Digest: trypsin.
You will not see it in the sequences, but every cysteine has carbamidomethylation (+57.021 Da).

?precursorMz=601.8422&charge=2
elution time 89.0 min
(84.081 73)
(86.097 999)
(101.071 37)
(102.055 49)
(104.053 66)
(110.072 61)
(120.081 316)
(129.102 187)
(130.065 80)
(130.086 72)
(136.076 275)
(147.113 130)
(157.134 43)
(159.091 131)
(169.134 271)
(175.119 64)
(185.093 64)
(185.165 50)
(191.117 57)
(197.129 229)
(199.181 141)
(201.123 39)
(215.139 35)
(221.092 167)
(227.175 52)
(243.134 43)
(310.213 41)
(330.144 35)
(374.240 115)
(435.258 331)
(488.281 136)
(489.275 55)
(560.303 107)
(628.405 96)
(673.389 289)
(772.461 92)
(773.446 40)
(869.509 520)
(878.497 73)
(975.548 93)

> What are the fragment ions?
y1 +K at 147.113, y4 +GGI at 374.240, y6 +AD at 560.303, y7 +I at 673.389, y8 +V at 772.461, y9 +P at 869.509, y9++ at 435.258, b2 +YG at 221.092, y1-H2O at 129.102, y1-NH3 at 130.086, PV-CO internal at 169.134, PV internal at 197.129, IPV internal at 310.213, imm K-NH3 at 84.081, imm L/I at 86.097, imm Y at 136.076

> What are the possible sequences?
YGIPVIADGGIK
Estimated confidence: high